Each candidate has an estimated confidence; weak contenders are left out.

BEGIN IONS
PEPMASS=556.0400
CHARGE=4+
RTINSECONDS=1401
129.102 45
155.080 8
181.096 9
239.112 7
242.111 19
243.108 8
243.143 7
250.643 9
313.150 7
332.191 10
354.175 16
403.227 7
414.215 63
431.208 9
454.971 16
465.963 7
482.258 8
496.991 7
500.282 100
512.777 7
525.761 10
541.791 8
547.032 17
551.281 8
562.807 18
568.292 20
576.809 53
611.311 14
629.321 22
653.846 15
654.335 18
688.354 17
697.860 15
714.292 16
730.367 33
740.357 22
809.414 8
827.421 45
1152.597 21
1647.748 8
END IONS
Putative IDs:
1. KNQKPSQVNGAPGSPTEPAGQK with an M+1 precursor (prob. 0.90)
PTMs: none | Molecular formula: C93H154N30O33 | Matched intensity: 76% | Cleavages seen: 10 of 21 | Source protein: Myb-binding protein 1A (MYBBP1A, Q9BQG0) | Organism: Homo sapiens | Measured neutral mass: 2220.131 Da (M+1 peak) | Order not fixed by the main ion series: K1-N2, Q3-N9, G10-A11, P12-G13, G20-K22
Identified fragments: y1-H2O (129.102), internal PG (155.080), internal PGS (242.111), internal NQ (243.108), b2 (243.143), y5++ (250.643), internal PSQ (313.150), y3 (332.191), b3-NH3 (354.175), y4 (403.227), y8++ (414.215), y5 (500.282), b9++ (512.777), y11-H2O++ (525.761), parent-H2O++++ (551.281), b11-NH3++ (568.292), b11++ (576.809), y6-H2O (611.311), y6 (629.321), b13++ (653.846), b14-H2O++ (688.354), y7 (730.367), y8-H2O (809.414), y8 (827.421), b11 (1152.597)

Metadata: The sample comes from Homo sapiens. Protein digestion was performed with trypsin. Fragmentation = HCD.